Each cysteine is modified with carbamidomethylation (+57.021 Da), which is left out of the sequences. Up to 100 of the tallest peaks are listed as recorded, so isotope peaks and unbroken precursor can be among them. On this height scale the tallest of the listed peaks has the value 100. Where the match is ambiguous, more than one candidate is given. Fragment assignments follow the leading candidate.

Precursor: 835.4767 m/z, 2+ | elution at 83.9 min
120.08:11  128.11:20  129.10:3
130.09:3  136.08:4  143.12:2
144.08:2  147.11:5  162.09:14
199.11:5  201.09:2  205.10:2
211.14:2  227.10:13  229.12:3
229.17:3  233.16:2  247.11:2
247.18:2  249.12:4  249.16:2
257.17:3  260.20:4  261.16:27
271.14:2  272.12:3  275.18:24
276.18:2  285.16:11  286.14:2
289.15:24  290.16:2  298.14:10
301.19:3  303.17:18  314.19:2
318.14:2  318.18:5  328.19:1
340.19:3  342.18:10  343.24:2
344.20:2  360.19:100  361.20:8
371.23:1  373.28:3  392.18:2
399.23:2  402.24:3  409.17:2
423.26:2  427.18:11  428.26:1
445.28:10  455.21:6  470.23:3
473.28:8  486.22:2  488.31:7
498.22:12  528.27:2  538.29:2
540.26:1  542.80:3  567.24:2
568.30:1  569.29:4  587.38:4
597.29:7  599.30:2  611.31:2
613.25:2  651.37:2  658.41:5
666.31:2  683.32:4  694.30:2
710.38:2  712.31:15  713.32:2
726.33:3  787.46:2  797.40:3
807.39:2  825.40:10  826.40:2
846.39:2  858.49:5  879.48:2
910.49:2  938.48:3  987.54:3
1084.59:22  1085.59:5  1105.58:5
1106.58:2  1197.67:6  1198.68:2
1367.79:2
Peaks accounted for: 147.11 y1 +K; 260.20 y2 +I; 373.28 y3 +L; 488.31 y4 +D; 587.38 y5 +V; 658.41 y6 +A; 787.46 y7 +E; 858.49 y8 +A; 987.54 y9 +E; 1084.59 y10 +P; 542.80 y10(2+); 1197.67 y11 +L; 1367.79 y13 +GI; 303.17 b2 +[+42.0106]-IF; 360.19 b3 +G; 473.28 b4 +I; 129.10 y1-H2O; 130.09 y1-NH3; 285.16 b2-H2O; 342.18 b3-H2O; 128.11 a1; 275.18 a2; 445.28 a4; 199.11 internal PE-CO; 201.09 internal EA; 205.10 internal FG; 211.14 internal LP; 227.10 internal PE; 229.12 internal DL; 272.12 internal AEA; 286.14 internal AVD; 298.14 internal PEA; 318.18 internal FGI; 328.19 internal VDL; 340.19 internal LPE; 427.18 internal PEAE; 498.22 internal PEAEA; 597.29 internal PEAEAV; 120.08 imm(F); 276.18 a2 13C; 361.20 b3 13C; 1085.59 y10 13C; 1198.68 y11 13C
Proposed peptide: [+42.0106]-IFGILPEAEAVDLIK (strong)
Modifications: acetylation on the N-terminus | Elemental formula: C79H128N16O23 | Theoretical neutral mass: 1668.9338 Da | Backbone bonds with an ion: 13 of 14 | Protein: Pyruvate ferredoxin/flavodoxin oxidoreductase family protein (TDE_0665, Q73PY0) | Location: 577-591 | Protein's organism: Treponema denticola | Precursor neutral mass: 1668.939 Da | Residues the ladder does not order: I1-F2

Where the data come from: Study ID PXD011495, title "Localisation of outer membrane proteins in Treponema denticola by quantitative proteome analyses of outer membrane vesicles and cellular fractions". Organism of origin: Treponema denticola ATCC 35405. The proteins were cleaved with trypsin. Fragmentation was carried out by HCD, with Q Exactive as the instrument.